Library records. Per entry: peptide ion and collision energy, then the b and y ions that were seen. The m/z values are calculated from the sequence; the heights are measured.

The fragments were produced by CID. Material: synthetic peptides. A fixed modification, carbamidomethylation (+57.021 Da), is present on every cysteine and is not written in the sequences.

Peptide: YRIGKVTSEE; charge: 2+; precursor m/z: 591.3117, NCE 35
277.103 7 y2
309.690 3 b5^2
320.172 32 b2
359.224 4 b6^2
364.135 20 y3
375.187 1 y7^2
409.748 11 b7^2
433.256 18 b3
453.264 11 b8^2
465.183 26 y4
490.277 50 b4
509.780 1 y9^2
517.785 100 b9^2
564.251 14 y5
618.372 53 b5
692.346 7 y6
717.441 83 b6
749.368 9 y7
818.488 63 b7
862.452 20 y8
905.520 12 b8
1018.553 1 y9

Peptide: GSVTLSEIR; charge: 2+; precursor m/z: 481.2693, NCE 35
175.119 5 y1
244.129 4 b3
288.203 15 y2
345.177 19 b4
359.708 2 y6^2
409.243 25 y7^2
417.246 20 y3
458.261 35 b5
504.278 100 y4
545.293 10 b6
617.362 38 y5
674.336 7 b7
718.409 59 y6
787.420 8 b8
817.478 5 y7

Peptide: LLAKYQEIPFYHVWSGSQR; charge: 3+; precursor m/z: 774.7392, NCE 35
227.175 3 b2
298.213 4 b3
359.218 2 b6^2
360.675 2 y6^2
390.210 4 y3
423.740 3 b7^2
426.307 7 b4
447.231 14 y4
478.738 14 y8^2
480.282 3 b8^2
528.808 2 b9^2
534.263 32 y5
560.270 10 y9^2
589.371 13 b5
602.342 3 b10^2
633.804 7 y10^2
682.331 91 y11^2
683.874 11 b11^2
717.429 23 b6
720.342 100 y6
738.873 65 y12^2
752.403 54 b12^2
801.938 48 b13^2
803.394 18 y13^2
819.411 50 y7
846.472 18 b7
867.423 23 y14^2
894.977 14 b14^2
938.493 10 b15^2
948.955 91 y15^2
956.470 29 y8
959.556 34 b8
967.004 2 b16^2
1010.520 2 b17^2
1013.003 8 y16^2
1048.521 32 y17^2
1056.609 3 b9
1074.549 4 b18^2
1105.063 1 y18^2
1119.533 10 y9
1203.677 9 b10
1266.601 4 y10
1363.654 21 y11
1366.741 10 b11

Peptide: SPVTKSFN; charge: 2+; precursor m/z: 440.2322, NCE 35
133.061 6 y1
185.092 29 b2
280.129 4 y2
284.160 31 b3
348.190 31 y6^2
367.161 8 y3
385.208 15 b4
396.716 94 y7^2
495.256 31 y4
513.303 4 b5
596.304 100 y5
600.335 4 b6
695.372 73 y6
747.404 17 b7

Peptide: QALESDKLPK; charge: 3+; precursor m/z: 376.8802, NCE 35
243.176 23 y4^2
244.166 8 y2
344.205 100 y6^2
408.727 54 y7^2
465.269 54 y8^2
491.764 23 b9^2

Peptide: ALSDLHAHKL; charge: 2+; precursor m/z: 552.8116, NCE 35
185.128 7 b2
260.197 15 y2
272.160 4 b3
303.180 1 y5^2
359.722 9 y6^2
387.187 40 b4
397.256 18 y3
417.235 7 y7^2
423.217 2 b8^2
460.751 51 y8^2
468.293 16 y4
487.264 100 b9^2
500.271 7 b5
517.293 20 y9^2
605.352 20 y5
637.330 17 b6
708.367 15 b7
718.436 26 y6
833.463 8 y7
845.426 32 b8
920.495 37 y8

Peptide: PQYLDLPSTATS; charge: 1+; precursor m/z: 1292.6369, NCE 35
389.182 7 b3
502.266 21 b4
563.267 55 y6
617.293 44 b5
676.351 35 y7
730.377 100 b6
791.378 5 y8
827.430 7 b7
904.462 6 y9
914.462 10 b8
1015.509 40 b9
1067.526 21 y10
1086.547 72 b10
1187.594 79 b11
1195.584 1 y11

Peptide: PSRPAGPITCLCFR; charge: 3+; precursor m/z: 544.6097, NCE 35
175.119 6 y1
185.092 6 b2
219.627 8 b4^2
241.613 2 y3^2
283.656 12 b6^2
298.155 15 y4^2
322.187 25 y2
332.182 83 b7^2
341.193 15 b3
378.170 33 y5^2
388.724 100 b8^2
428.694 79 y6^2
438.246 12 b4
439.248 77 b9^2
482.218 98 y3
485.236 8 y7^2
509.283 35 b5
519.263 71 b10^2
533.762 58 y8^2
562.273 15 y9^2
566.305 46 b6
575.805 33 b11^2
595.302 100 y4
597.792 10 y10^2
646.318 19 y11^2
655.821 17 b12^2
663.357 8 b7
724.368 40 y12^2
729.355 12 b13^2
755.333 96 y5
767.885 33 y13^2
776.441 71 b8
856.380 98 y6
877.489 17 b9
969.464 6 y7

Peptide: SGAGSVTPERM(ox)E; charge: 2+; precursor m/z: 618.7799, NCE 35
216.098 1 b3
273.119 2 b4
295.096 3 y2
360.151 4 b5
451.197 6 y3
459.220 10 b6
471.736 4 b10^2
511.235 6 y9^2
545.253 20 b11^2
546.753 7 y10^2
560.267 21 b7
575.264 3 y11^2
580.240 3 y4
657.320 1 b8
677.292 100 y5
778.340 78 y6
786.363 4 b9
877.408 19 y7
942.464 8 b10
964.440 5 y8
1021.462 5 y9
1089.499 2 b11

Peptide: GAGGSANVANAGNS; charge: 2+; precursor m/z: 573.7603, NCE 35
243.109 5 b4
277.114 5 y3
330.141 8 b5
348.151 5 y4
401.178 11 b6
462.194 41 y5
515.221 19 b7
533.231 100 y6
614.289 78 b8
632.300 22 y7
685.326 35 b9
746.343 11 y8
799.369 46 b10
817.380 5 y9
870.406 32 b11
927.428 5 b12
1018.455 5 y12
1041.471 5 b13

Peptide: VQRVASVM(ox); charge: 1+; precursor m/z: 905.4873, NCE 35
352.154 2 y3
384.235 9 b3
423.191 2 y4
483.304 5 b4
554.341 7 b5
641.373 5 b6
678.360 6 y6
740.441 100 b7
806.419 6 y7

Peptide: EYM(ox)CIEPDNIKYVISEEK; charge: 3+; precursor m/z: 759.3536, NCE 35
434.227 2 y7^2
440.149 5 b3
492.230 8 y4
498.274 6 y8^2
554.816 3 y9^2
600.179 2 b4
605.314 16 y5
611.838 2 y10^2
669.351 4 y11^2
704.383 3 y6
705.307 1 b11^2
713.263 4 b5
717.877 100 y12^2
782.399 72 y13^2
836.373 1 b13^2
838.941 36 y14^2
842.306 3 b6
867.446 9 y7
918.956 64 y15^2
992.474 14 y16^2
995.541 2 y8